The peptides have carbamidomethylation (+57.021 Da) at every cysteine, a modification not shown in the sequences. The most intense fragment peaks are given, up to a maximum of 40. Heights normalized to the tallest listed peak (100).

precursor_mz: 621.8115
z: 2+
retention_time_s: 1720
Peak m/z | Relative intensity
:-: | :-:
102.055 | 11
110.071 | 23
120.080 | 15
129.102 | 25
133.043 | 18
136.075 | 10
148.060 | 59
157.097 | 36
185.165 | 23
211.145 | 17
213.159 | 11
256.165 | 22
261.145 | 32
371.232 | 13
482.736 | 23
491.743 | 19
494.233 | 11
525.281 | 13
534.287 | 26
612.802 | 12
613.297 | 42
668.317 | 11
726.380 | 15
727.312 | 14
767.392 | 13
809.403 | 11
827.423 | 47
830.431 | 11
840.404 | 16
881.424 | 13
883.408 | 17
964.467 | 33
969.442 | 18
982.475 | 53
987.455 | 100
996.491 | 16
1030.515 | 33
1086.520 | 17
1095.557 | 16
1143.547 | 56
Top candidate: VGVCTLHGGTLE (99%)
PTMs: only the fixed ones
Mass error: +0.8 ppm
Intensity explained: 75%
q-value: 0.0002
Identified fragments: Imm-E = 102.055 | Imm-H = 110.071 | a2 = 129.102 | Imm-C(cam) = 133.043 | y1 = 148.060 | b2 = 157.097 | b3 = 256.165 | y2 = 261.145 | b10-H2O++ = 482.736 | b10++ = 491.743 | y9++ = 494.233 | parent-H2O++ = 612.802 | y6 = 613.297 | y7 = 726.380 | b7 = 767.392 | y8-H2O = 809.403 | y8 = 827.423 | b9 = 881.424 | b10-H2O = 964.467 | y9-H2O = 969.442 | b10 = 982.475 | y9 = 987.455 | y10 = 1086.520 | b11 = 1095.557 | y11 = 1143.547

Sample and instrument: Sample details: run type: standard; material: synthetic tryptic peptide pool. Data were collected with HCD fragmentation on Orbitrap Fusion ETD. Source: synthetic peptides.